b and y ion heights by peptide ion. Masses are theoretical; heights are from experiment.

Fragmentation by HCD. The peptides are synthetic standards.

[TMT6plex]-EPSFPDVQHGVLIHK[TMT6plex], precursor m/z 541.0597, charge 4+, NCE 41
257.1710; 42.0% = y2 2+
313.7130; 6.0% = y3 2+
344.8887; 5.0% = y7 3+
359.2128; 81.0% = b1
370.2550; 2.0% = y4 2+
376.2757; 96.0% = y1
419.7892; 1.0% = y5 2+
448.3000; 10.0% = y6 2+
456.2656; 14.0% = b2
491.2909; 2.0% = y11 3+
513.3347; 100.0% = y2
516.8294; 25.0% = y7 2+
543.2976; 83.0% = b3
626.4187; 30.0% = y3
630.3929; 7.0% = y9 2+
633.8195; 5.0% = b9 2+
687.9064; 7.0% = y10 2+
690.3660; 53.0% = b4
711.8644; 2.0% = b11 2+
736.4328; 6.0% = y11 2+
739.5027; 25.0% = y4
838.5712; 7.0% = y5
895.5927; 24.0% = y6
902.4457; 37.0% = b6
1001.5141; 6.0% = b7
1032.6516; 8.0% = y7
1129.5728; 11.0% = b8

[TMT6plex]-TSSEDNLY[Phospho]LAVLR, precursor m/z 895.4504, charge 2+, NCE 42
175.1190; 100.0% = y1
288.2030; 29.0% = y2
331.2179; 32.0% = b1
387.2714; 10.0% = y3
418.2499; 20.0% = b2
458.3085; 14.0% = y4
505.2820; 12.0% = b3
571.3926; 11.0% = y5
634.3245; 14.0% = b4
749.3515; 48.0% = b5
814.4222; 10.0% = y6
863.3944; 58.0% = b6
927.5063; 8.0% = y7
976.4785; 34.0% = b7
1041.5493; 25.0% = y8
1219.5082; 14.0% = b8
1459.6829; 5.0% = y12

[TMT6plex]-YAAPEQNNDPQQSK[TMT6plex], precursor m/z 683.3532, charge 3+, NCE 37
376.2757; 27.0% = y1
393.2336; 10.0% = b1
408.7425; 20.0% = y5 2+
463.3078; 47.0% = y2
535.3077; 100.0% = b3
591.3663; 43.0% = y3
719.4249; 11.0% = y4
761.4031; 27.0% = b5
816.4777; 48.0% = y5
889.4617; 14.0% = b6
931.5046; 5.0% = y6
1003.5046; 4.0% = b7
1045.5476; 3.0% = y7
1117.5476; 4.0% = b8
1232.5745; 13.0% = b9

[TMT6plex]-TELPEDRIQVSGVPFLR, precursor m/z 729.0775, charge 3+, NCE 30
175.1190; 33.0% = y1
331.2179; 6.0% = b1
460.2605; 18.0% = b2
532.3242; 9.0% = y4
535.7876; 15.0% = b7 2+
573.3445; 24.0% = b3
592.3297; 3.0% = b8 2+
636.3828; 60.0% = y11 2+
688.4141; 16.0% = y6
693.8962; 100.0% = y12 2+
705.8931; 4.0% = b10 2+
749.4092; 4.0% = b11 2+
775.4461; 19.0% = y7
777.9199; 16.0% = b12 2+
799.4399; 51.0% = b5
806.9439; 19.0% = y14 2+
827.4541; 53.0% = b13 2+
863.4860; 28.0% = y15 2+
874.5145; 13.0% = y8
875.9805; 3.0% = b14 2+
914.4669; 26.0% = b6
928.0073; 11.0% = y16 2+
949.5147; 37.0% = b15 2+
1002.5731; 10.0% = y9
1006.0567; 36.0% = b16 2+
1115.6571; 11.0% = y10

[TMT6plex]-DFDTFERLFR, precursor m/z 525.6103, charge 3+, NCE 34
175.1190; 30.0% = y1
296.1899; 18.0% = y4 2+
322.1874; 9.0% = y2
345.1971; 18.0% = b1
360.7112; 3.0% = y5 2+
434.2454; 3.0% = y6 2+
435.2714; 16.0% = y3
484.7693; 100.0% = y7 2+
492.2656; 17.0% = b2
542.2827; 3.0% = y8 2+
570.7798; 14.0% = b7 2+
591.3726; 2.0% = y4
607.2925; 98.0% = b3
615.8170; 25.0% = y9 2+
627.3218; 5.0% = b8 2+
700.8560; 10.0% = b9 2+
708.3402; 27.0% = b4
855.4086; 7.0% = b5
984.4512; 4.0% = b6

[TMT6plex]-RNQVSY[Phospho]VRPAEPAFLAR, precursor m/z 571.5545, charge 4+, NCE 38
175.1190; 76.0% = y1
193.6393; 9.0% = b1 2+
246.1561; 12.0% = y2
250.6608; 17.0% = b2 2+
253.6579; 1.0% = y4 2+
314.6901; 26.0% = b3 2+
337.7029; 23.0% = y6 2+
359.2401; 18.0% = y3
364.2242; 14.0% = b4 2+
386.2713; 4.0% = b1
407.7403; 14.0% = b5 2+
438.2290; 41.0% = b8 3+
470.5799; 2.0% = b9 3+
486.2691; 4.0% = y9 2+
494.2590; 9.0% = b10 3+
500.3142; 19.0% = b2
506.3085; 33.0% = y4
529.2551; 25.0% = b6 2+
537.2731; 70.0% = b11 3+
564.3196; 9.0% = y10 2+
569.6241; 22.0% = b12 3+
577.3456; 30.0% = y5
578.7893; 15.0% = b7 2+
593.3031; 58.0% = b13 3+
613.8538; 9.0% = y11 2+
628.3728; 3.0% = b3
642.3259; 27.0% = b14 3+
656.8398; 4.0% = b8 2+
674.3984; 100.0% = y6
680.0206; 6.0% = b15 3+
703.6996; 9.0% = b16 3+
735.3687; 12.0% = y12 2+
740.8848; 2.0% = b10 2+
778.8847; 79.0% = y13 2+
803.4410; 8.0% = y7
805.4061; 12.0% = b11 2+
828.4189; 15.0% = y14 2+
874.4781; 4.0% = y8
889.4510; 30.0% = b13 2+
892.4482; 3.0% = y15 2+
949.4697; 13.0% = y16 2+
962.9852; 16.0% = b14 2+
971.5309; 25.0% = y9

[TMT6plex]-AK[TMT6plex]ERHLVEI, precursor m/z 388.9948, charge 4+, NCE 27
132.1019; 9.0% = y1
360.8941; 15.0% = b5 3+
398.5888; 33.0% = b6 3+
431.6116; 49.0% = b7 3+
472.3081; 3.0% = b4 2+
474.6258; 100.0% = b8 3+
540.8375; 2.0% = b5 2+
597.3796; 4.0% = b6 2+

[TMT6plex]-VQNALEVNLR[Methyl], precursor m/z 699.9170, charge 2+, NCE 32
189.1346; 100.0% = y1
322.6899; 8.0% = y5 2+
329.2386; 88.0% = b1
379.2320; 10.0% = y6 2+
416.2616; 6.0% = y3
457.2972; 29.0% = b2
515.3300; 28.0% = y4
571.3401; 18.0% = b3
642.3773; 22.0% = b4
644.3726; 27.0% = y5
755.4613; 12.0% = b5
757.4567; 27.0% = y6
828.4938; 6.0% = y7
884.5039; 19.0% = b6
942.5367; 6.0% = y8
983.5723; 4.0% = b7
1070.5953; 7.0% = y9
1097.6152; 4.0% = b8

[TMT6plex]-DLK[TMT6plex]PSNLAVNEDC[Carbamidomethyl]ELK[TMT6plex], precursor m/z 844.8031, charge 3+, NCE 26
345.1971; 13.6% = b1
376.2757; 32.2% = y1
389.7202; 3.4% = y4 2+
408.2732; 23.7% = b3 2+
458.2812; 3.4% = b2
489.3598; 25.4% = y2
500.3156; 5.1% = b5 2+
557.3370; 18.6% = b6 2+
568.7764; 5.1% = y7 2+
613.8791; 47.5% = b7 2+
618.3106; 1.7% = y8 2+
618.4024; 13.6% = y3
649.3976; 100.0% = b8 2+
698.9318; 98.3% = b9 2+
755.9533; 39.0% = b10 2+
778.4330; 40.7% = y4
815.5391; 11.9% = b3
820.4746; 49.1% = b11 2+
859.4351; 5.1% = y13 2+
877.9881; 57.6% = b12 2+
893.4600; 32.2% = y5
958.0034; 10.2% = b13 2+
1022.5026; 37.3% = y6
1038.0640; 3.4% = y14 2+
1079.0668; 15.3% = b15 2+
1094.6061; 11.9% = y15 2+
1113.6669; 3.4% = b6
1136.5455; 44.1% = y7
1226.7509; 3.4% = b7
1235.6139; 16.9% = y8
1297.7880; 5.1% = b8
1306.6510; 11.9% = y9
1396.8564; 5.1% = b9
1419.7351; 3.4% = y10
1717.8628; 5.1% = y13

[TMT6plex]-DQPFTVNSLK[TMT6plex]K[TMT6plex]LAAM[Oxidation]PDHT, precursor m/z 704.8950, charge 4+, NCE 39
120.0655; 4.0% = y1
257.1244; 37.0% = y2
345.1971; 58.0% = b1
372.1514; 3.0% = y3
410.2234; 7.0% = y9 3+
469.2041; 13.0% = y4
473.2557; 100.0% = b2
570.3085; 6.0% = b3
649.3941; 20.0% = b11 3+
687.0888; 17.0% = b12 3+
710.7678; 38.0% = b13 3+
717.3769; 16.0% = b4
734.4469; 42.0% = b14 3+
783.4587; 10.0% = b15 3+
794.9586; 8.0% = b10 2+
818.4246; 17.0% = b5
850.0025; 3.0% = y11 2+
854.1519; 10.0% = b17 3+
917.4930; 6.0% = b6
973.5875; 3.0% = b11 2+
1031.5359; 3.0% = b7
1065.6481; 3.0% = b13 2+
1172.6586; 2.0% = y17 2+